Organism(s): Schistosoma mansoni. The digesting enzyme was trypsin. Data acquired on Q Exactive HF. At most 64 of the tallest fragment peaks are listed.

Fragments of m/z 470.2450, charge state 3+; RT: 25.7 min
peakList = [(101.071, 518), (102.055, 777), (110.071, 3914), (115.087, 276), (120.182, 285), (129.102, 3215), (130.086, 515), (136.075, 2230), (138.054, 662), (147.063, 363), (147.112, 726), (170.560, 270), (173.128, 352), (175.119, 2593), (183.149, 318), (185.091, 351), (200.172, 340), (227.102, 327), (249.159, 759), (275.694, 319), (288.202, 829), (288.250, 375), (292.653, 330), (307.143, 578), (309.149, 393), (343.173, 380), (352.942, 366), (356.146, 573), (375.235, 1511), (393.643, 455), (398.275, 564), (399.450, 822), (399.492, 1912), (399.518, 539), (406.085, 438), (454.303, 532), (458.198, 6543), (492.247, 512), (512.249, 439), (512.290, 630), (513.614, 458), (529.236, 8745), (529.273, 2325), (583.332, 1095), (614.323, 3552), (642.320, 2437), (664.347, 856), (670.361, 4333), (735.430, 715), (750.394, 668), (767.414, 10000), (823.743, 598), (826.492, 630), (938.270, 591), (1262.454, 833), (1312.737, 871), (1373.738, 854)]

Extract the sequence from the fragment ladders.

Given a precursor m/z of 470.2450 and a charge of 3+, the neutral mass equals 1407.713 Da.

y ions in order from the C-terminus, measured from water plus a proton (19.018):
y1 175.119: +156.101 = R
y3 375.235: +200.116 = a gap consistent with L/I + S, or T + V
y4 512.290: +137.055 = H
y5 583.332: +71.042 = A
y6 670.361: +87.029 = S
y7 767.414: +97.053 = P
MH+ minus the last y ion: 641.31 = an open gap

b series from the N-terminal end, starting value H+ (1.007):
b 343.173: +342.166 = a gap consistent with R + W
b 458.198: +115.025 = D
b 529.236: +71.038 = A
b 642.320: +113.084 = L/I

Partial sequence: [gap 342.166]DALPSAH[gap 200.116]R. Leu and Ile weigh the same, so both are written L.

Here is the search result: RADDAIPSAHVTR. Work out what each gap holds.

- RAD: calculated 342.165, observed 342.166
- VT: calculated 200.116, observed 200.116
The peptide's calculated mass is 1407.722 Da.

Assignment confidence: 99%
Identified fragments: 175.119 y1, 375.235 y3, 512.290 y4, 583.332 y5, 670.361 y6, 767.414 y7, 343.173 b3, 458.198 b4, 529.236 b5, 642.320 b6, 750.394 y7-NH3, 614.323 a6, 185.091 internal PS, 110.071 immonium H